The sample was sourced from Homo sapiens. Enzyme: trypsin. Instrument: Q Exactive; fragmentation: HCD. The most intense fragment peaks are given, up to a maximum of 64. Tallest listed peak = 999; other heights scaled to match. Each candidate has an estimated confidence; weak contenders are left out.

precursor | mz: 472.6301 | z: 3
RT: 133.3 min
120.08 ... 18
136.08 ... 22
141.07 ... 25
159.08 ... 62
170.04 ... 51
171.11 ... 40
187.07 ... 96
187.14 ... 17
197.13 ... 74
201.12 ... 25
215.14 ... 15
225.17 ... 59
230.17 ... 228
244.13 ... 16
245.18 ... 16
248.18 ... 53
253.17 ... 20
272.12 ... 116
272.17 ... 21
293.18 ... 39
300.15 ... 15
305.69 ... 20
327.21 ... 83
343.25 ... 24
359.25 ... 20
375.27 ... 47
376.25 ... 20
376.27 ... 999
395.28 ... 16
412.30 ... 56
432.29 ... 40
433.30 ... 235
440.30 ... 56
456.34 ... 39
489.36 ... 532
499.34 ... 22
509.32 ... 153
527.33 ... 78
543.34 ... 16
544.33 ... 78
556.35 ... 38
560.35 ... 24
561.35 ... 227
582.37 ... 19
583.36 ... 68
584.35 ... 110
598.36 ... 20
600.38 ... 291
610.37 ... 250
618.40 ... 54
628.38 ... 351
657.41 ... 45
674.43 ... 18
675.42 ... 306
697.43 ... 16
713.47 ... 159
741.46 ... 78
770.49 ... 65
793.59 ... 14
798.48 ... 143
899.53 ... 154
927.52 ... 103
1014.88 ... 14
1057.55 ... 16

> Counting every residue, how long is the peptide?
It has 11 residues.

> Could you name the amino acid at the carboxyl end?
Lysine, written K.

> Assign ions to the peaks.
{"y1 +K(tmt)": 376.27, "y2 +L": 489.36, "y2(2+)": 245.18, "y3 +E": 618.40, "y4 +G": 675.42, "b3 +RLG": 327.21, "b4 +L": 440.30, "b5 +S": 527.33, "b6 +T": 628.38, "b7 +L": 741.46, "b8 +G": 798.48, "b9 +E": 927.52, "y1-NH3": 359.25, "y4-H2O": 657.41, "y5-H2O": 770.49, "b2-NH3": 253.17, "b5-H2O": 509.32, "b6-H2O": 610.37, "b6-H2O(2+)": 305.69, "a4": 412.30, "a5": 499.34, "a6": 600.38, "a7": 713.47, "a9": 899.53, "internal-GE-CO": 159.08, "internal-LG": 171.11, "internal-GE": 187.07, "internal-TL-CO": 187.14, "internal-TL-H2O": 197.13, "internal-LS": 201.12, "internal-TL": 215.14, "internal-LGE": 300.15, "cleaved tag": 230.17}

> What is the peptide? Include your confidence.
RLGLSTLGELK(tmt) 99%

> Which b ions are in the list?
b3, b4, b5, b6, b7, b8 and b9.

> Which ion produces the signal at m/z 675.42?
It is y4 at m/z 675.42: the last 4 residues (GELK), charge 1+.

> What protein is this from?
Tumor protein D54 (TPD52L2, O43399), residues 80 to 90.